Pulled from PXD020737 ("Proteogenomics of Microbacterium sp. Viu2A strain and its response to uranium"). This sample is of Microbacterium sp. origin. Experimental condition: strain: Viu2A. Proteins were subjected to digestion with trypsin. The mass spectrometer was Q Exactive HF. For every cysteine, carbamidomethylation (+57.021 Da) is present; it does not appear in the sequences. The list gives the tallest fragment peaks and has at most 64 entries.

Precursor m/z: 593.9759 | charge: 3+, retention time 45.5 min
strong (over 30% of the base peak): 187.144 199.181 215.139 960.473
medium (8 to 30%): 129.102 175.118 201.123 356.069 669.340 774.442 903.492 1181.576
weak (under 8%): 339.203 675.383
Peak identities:
- 175.118: y1 +R
- 675.383: y5
- 774.442: y6 +V
- 903.492: y7 +E
- 1181.576: y9 +DY
- 669.340: y11 2+ +GV
- 215.139: b2 +TL
- 187.144: a2
Match: TLEVGVDYEVDEKKR - 0.99
Elemental formula: C77H126N20O28
Calculated monoisotopic mass: 1778.9050 Da
Mass error: +0.5 ppm
Backbone bonds with an ion: 7 of 14
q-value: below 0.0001
Protein match: Protein translocase subunit SecA (secA, A0AAJ5V9M0)
Observed mass: 1778.906 Da
Order not shown by the fragments: T1-L2, E3-V4, G5-V6, D7-Y8, D11-K14